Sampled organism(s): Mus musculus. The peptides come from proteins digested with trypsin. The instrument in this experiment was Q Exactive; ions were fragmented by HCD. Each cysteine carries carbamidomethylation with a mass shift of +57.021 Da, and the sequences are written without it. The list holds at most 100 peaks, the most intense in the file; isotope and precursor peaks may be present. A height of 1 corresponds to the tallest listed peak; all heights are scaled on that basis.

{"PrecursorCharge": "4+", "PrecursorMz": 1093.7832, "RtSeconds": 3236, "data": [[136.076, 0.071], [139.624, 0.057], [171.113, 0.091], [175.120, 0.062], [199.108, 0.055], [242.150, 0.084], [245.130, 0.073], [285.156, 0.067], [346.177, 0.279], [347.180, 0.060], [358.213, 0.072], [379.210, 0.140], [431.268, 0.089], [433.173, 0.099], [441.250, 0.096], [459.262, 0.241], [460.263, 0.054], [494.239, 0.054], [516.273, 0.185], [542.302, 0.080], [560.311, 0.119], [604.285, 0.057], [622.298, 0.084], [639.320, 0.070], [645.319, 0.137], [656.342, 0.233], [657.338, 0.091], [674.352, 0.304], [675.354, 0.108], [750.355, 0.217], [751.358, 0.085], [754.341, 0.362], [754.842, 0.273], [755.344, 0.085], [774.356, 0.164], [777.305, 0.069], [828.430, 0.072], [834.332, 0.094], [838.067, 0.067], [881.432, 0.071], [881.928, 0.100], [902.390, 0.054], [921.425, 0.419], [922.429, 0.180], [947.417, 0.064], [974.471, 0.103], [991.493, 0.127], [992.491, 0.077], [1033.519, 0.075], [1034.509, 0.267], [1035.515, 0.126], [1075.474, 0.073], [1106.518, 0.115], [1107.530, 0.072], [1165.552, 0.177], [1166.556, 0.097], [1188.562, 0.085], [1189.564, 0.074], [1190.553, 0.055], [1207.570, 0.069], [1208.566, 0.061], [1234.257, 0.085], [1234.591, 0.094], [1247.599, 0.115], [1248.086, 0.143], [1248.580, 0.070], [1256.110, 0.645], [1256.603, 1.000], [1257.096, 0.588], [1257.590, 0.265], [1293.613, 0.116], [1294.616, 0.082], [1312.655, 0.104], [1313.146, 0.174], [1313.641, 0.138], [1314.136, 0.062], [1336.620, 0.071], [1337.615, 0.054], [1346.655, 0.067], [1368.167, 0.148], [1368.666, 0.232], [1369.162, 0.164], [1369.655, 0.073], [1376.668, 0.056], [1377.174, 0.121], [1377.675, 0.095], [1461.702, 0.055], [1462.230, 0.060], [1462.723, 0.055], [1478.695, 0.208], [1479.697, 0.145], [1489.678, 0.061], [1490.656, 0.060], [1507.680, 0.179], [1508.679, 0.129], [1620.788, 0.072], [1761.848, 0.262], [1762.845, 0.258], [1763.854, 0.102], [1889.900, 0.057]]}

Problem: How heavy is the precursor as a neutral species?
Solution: By the relation M = (m/z − 1.00728) × 4, M is 4371.104 Da.

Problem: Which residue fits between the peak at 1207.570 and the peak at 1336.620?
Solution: Between the peaks lies a gap of 129.050, matching glutamate (E), for which the residue mass is 129.043.

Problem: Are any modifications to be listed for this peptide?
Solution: None to report.

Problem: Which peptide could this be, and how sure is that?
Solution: {"TPFITNPGYDTENGIQLPGTTHQQPSVGQQMIFEEHGFR": "highly likely, 85%", "PTFITNPGYDTENGIQLPGTTHQQPSVGQQMIFEEHGFR": "less likely, 15%"}

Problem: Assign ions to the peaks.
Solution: 175.120 is y1+; 379.210 is y3+; 516.273 is y4+; 645.319 is y5+; 774.356 is y6+; 921.425 is y7+; 1034.509 is y8+; 1165.552 is y9+; 1293.613 is y10+; 1478.695 is y12+; 1761.848 is y15+; 881.432 is y15++; 1889.900 is y16+; 1256.110 is y22++; 1312.655 is y23++; 1376.668 is y24++; 199.108 is b2+; 346.177 is b3+; 459.262 is b4+; 560.311 is b5+; 674.352 is b6+; 828.430 is b8+; 991.493 is b9+; 1106.518 is b10+; 1207.570 is b11+; 1336.620 is b12+; 1507.680 is b14+; 1247.599 is y22-NH3++; 1368.167 is y24-NH3++; 441.250 is b4-H2O+; 542.302 is b5-H2O+; 656.342 is b6-H2O+; 974.471 is b9-NH3+; 1190.553 is b11-NH3+; 1489.678 is b14-H2O+; 1490.656 is b14-NH3+; 171.113 is a2+; 431.268 is a4+; 242.150 is int(IQ); 245.130 is int(PF); 285.156 is int(NGI); 358.213 is int(PFI); 433.173 is int(PGYD); 494.239 is int(PGTTH); 622.298 is int(PGTTHQ); 136.076 is Y immonium; 347.180 is b3+ 13C; 460.263 is b4+ 13C; 675.354 is b6+ 13C; 881.928 is y15++ 13C; 922.429 is y7+ 13C; 992.491 is b9+ 13C; 1035.515 is y8+ 13C; 1107.530 is b10+ 13C; 1166.556 is y9+ 13C; 1208.566 is b11+ 13C; 1256.603 is y22++ 13C; 1257.096 is y22++ 13C2; 1257.590 is y22++ 13C3; 1294.616 is y10+ 13C; 1313.146 is y23++ 13C; 1313.641 is y23++ 13C2; 1314.136 is y23++ 13C3; 1337.615 is b12+ 13C; 1368.666 is y24-NH3++ 13C; 1369.162 is y24-NH3++ 13C2; 1369.655 is y24-NH3++ 13C3; 1377.174 is y24++ 13C; 1377.675 is y24++ 13C2; 1479.697 is y12+ 13C; 1508.679 is b14+ 13C; 1762.845 is y15+ 13C; 1763.854 is y15+ 13C2

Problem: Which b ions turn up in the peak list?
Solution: b2, b3, b4, b5, b6, b8, b9, b10, b11, b12 and b14.

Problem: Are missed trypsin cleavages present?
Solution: No.

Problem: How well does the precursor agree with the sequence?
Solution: Calculated m/z 1093.7736 implies an error of +8.7 ppm.